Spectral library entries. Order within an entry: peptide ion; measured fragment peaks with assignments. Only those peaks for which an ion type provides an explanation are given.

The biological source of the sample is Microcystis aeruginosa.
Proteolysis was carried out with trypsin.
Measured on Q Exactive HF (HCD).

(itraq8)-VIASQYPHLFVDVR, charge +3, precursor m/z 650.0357
101.071	9	Q immonium
110.071	17	H immonium
136.075	39	Y immonium
158.091	5	y1-NH3
175.118	25	y1
185.128	3	IA internal
207.123	13	PH-CO internal
216.097	5	SQ internal
223.155	4	HL-CO internal
235.118	24	PH internal
251.150	5	HL internal
257.159	7	y2-NH3
261.159	3	LF internal
274.186	100	y2
348.202	3	PHL internal
376.285	4	a1
404.276	35	b1
443.249	3	y7 2+
517.360	18	b2
588.396	11	b3
600.835	4	b8 2+
635.350	9	y5
657.419	6	b4-H2O
675.427	6	b4
709.364	4	PHLFVD internal
748.433	12	y6
785.474	6	b5-H2O
803.487	11	b5
885.489	5	y7
938.550	3	a6
966.551	10	b6
982.540	16	y8
Conf.: 99%